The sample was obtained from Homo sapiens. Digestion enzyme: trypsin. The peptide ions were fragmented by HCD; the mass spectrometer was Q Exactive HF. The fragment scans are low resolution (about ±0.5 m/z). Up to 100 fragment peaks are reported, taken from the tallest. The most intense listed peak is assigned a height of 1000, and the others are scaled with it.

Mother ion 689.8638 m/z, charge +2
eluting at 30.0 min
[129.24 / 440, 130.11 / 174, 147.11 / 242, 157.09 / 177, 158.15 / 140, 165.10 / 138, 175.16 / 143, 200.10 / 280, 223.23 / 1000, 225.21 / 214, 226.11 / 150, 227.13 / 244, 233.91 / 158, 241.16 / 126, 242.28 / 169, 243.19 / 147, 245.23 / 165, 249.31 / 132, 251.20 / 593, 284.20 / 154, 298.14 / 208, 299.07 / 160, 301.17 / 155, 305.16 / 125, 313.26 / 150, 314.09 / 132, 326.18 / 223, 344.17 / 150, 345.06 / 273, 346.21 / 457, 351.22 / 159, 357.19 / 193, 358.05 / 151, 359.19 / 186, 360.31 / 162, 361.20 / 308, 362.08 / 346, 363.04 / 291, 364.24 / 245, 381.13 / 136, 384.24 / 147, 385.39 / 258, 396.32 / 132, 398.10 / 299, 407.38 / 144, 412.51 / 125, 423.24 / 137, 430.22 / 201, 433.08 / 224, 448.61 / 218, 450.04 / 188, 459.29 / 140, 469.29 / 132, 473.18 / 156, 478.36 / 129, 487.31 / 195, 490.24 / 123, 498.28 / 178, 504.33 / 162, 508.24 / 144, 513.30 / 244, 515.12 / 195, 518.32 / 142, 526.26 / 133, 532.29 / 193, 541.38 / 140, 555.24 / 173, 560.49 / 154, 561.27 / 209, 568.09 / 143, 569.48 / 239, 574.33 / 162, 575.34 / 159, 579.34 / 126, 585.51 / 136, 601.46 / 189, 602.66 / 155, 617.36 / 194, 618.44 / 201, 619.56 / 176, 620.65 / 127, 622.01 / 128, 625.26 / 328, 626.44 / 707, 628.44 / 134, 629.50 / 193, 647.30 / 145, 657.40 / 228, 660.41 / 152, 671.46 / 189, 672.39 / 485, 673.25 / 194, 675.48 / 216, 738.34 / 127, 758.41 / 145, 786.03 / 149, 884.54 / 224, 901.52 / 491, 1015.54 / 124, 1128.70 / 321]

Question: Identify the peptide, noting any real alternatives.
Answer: HLLNPWNDNKK (prob. 99%)

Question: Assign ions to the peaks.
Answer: y1-H2O = 129.24, y1 = 147.11, a2 = 223.23, b2 = 251.20, b3-H2O = 346.21, b3 = 364.24, b4 = 478.36, y4 = 504.33, y5 = 618.44, y7 = 901.52, y8 = 1015.54, y9 = 1128.70